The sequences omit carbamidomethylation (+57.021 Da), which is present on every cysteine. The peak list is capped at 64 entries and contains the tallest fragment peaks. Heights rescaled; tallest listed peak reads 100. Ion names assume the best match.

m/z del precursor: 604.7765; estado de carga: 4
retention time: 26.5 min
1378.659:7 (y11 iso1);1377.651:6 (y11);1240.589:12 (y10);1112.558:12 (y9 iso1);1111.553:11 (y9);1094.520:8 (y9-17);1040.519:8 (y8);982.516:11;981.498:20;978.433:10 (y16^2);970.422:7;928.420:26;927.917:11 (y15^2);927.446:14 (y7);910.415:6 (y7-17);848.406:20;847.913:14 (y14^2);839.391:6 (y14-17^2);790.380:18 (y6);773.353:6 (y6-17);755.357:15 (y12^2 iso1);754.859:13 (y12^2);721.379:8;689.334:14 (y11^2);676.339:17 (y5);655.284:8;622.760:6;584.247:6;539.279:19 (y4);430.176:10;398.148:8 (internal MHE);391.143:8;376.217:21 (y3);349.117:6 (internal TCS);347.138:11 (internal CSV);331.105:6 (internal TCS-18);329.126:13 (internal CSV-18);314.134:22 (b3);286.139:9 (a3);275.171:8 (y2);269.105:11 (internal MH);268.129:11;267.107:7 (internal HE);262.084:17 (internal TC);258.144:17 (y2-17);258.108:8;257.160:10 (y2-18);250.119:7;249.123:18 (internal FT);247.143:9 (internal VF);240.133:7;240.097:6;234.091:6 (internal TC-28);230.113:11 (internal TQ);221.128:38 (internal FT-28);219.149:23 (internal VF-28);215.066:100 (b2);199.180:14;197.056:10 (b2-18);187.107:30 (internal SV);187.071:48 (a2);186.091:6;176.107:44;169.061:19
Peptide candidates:
* [Acetyl]-GDVFTCSVMHEALHNHYTQK [0.85]
* none of these [0.15]
PTMs: acetylation on the N-terminus
Theoretical neutral mass: 2415.0736 Da
Backbone bonds with an ion: 16 of 19
Measured neutral mass: 2415.077 Da
Order taken from the database: G1-D2, S7-V8, Q19-K20

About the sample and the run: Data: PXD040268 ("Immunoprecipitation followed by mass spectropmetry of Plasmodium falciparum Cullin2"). Sample origin: Plasmodium falciparum 3D7. Conditions of this sample: material: asexual blood-stage parasites (saponin-isolated); extract: anti-HA immunoprecipitate. Protease used: trypsin. The instrument was Q Exactive HF, and the fragmentation method was HCD.